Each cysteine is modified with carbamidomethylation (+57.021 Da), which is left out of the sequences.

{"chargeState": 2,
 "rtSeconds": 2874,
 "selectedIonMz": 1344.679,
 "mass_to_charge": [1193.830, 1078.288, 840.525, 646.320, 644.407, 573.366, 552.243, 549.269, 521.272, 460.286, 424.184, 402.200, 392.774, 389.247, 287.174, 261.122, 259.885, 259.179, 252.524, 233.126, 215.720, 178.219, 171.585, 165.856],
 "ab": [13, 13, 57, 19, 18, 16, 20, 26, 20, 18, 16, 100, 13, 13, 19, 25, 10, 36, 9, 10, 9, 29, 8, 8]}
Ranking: {"[Delta:H(2)C(2)]-LFDFPYYQQETYNLPVALANKK": "low, 40%"}
Measured neutral mass: 2687.343 Da
Peak identities:
389.247: y_3
460.286: y_4
573.366: y_5
644.407: y_6
840.525: y_8
287.174: b_2
402.200: b_3
549.269: b_4
646.320: b_5
259.179: a_2
521.272: a_4
233.126: PY-CO internal
261.122: PY internal
424.184: PYY internal
552.243: PYYQ internal

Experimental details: Biological source: Flavobacterium johnsoniae UW101. Recorded for this sample: strain: UW101; material: soluble fraction; extract: SDS-PAGE gel bands, trypsin digest. Proteins were cut into peptides with trypsin. Instrument used: Orbitrap Fusion Lumos.